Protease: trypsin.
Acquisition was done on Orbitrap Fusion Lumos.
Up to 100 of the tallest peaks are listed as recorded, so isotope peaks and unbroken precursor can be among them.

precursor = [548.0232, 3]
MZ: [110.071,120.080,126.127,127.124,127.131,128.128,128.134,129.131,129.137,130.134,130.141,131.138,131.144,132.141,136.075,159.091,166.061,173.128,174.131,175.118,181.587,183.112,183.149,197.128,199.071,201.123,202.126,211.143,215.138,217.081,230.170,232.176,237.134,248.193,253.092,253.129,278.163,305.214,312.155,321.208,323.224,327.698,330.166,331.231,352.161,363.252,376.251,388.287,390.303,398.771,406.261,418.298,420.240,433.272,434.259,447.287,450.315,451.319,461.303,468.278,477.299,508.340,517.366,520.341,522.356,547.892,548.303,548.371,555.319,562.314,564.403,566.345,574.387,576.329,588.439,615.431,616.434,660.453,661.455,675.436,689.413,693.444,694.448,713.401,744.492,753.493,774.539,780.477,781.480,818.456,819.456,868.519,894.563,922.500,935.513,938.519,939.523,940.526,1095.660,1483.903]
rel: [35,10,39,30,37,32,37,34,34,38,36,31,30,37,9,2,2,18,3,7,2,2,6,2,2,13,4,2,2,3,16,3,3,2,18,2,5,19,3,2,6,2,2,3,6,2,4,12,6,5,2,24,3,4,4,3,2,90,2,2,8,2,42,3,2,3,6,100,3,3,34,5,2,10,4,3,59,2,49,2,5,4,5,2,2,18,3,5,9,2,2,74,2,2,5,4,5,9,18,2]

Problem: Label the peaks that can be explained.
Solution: y1 (451.319), y2 (564.403), y3 (661.455), y3++ (331.231), y4 (774.539), b1 (418.298), b2 (517.366), b3 (616.434), b4 (753.493), b5 (868.519), a1 (390.303), a3 (588.439), int IP-CO (183.149), int IP (211.143), int VH (237.134), int HD (253.092), int VHD (352.161), imm. H (110.071), cleaved tag (305.214), reporter ion (126.127), reporter ion (127.124), reporter ion (127.131), reporter ion (128.128), reporter ion (128.134), reporter ion (129.131), reporter ion (129.137), reporter ion (130.134), reporter ion (130.141), reporter ion (131.138), reporter ion (131.144), reporter ion (132.141)

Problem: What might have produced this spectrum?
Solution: [TMTpro]-IVVHDIPIK[TMTpro]
Match probability: 99%
Another precursor seems to contribute: [TMTpro]-AAELEEELK[TMTpro] (3+), giving b2 (447.287), b3 (576.329), b4 (689.413), y3 (693.444), b5 (818.456)